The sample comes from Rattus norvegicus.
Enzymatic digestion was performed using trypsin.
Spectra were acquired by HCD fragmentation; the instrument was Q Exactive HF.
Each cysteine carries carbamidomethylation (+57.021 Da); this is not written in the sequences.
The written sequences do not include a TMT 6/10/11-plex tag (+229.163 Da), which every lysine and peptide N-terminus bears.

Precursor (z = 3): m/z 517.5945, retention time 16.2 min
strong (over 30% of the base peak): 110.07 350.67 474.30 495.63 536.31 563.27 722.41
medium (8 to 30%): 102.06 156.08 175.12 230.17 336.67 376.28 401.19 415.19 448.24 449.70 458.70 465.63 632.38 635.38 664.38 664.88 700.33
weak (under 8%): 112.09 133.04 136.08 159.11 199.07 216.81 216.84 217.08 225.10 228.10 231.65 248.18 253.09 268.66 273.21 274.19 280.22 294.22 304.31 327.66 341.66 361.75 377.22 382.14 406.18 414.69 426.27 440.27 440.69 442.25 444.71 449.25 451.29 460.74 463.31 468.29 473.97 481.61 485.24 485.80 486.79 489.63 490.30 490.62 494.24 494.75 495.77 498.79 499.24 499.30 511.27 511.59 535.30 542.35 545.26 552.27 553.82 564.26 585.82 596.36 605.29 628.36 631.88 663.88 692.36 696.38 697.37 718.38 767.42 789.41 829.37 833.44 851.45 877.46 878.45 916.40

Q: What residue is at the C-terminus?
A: Lysine (K).

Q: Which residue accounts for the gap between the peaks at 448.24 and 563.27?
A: The gap amounts to 115.03; the matching residue is aspartate (D) at residue mass 115.03.

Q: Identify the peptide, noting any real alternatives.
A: W[Dioxidation]DHESVCK
Match probability: 0.90

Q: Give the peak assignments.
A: 102.06 immonium E, 110.07 immonium H, 133.04 immonium C(cam), 199.07 internal-ES-H2O, 217.08 internal-ES, 225.10 internal-DH-CO, 230.17 intact tag, 253.09 internal-DH, 268.66 y2(2+), 341.66 b3-H2O(2+), 350.67 b3(2+), 376.28 y1, 382.14 internal-DHE, 406.18 b4-H2O(2+), 415.19 b4(2+), 448.24 b1, 449.70 b5-H2O(2+), 458.70 b5(2+), 494.75 y6(2+), 499.24 b6-H2O(2+), 511.59 prec-H2O(3+), 536.31 y2, 545.26 b2-H2O, 552.27 y7(2+), 563.27 b2, 635.38 y3, 700.33 b3, 722.41 y4, 829.37 b4, 833.44 y5-H2O, 851.45 y5, 916.40 b5

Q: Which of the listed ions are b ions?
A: b1, b2, b3, b4 and b5.

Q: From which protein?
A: Luc7-like protein (Luc7l3, D3ZFB2), residues 29 to 36 (shared; other genes: 1).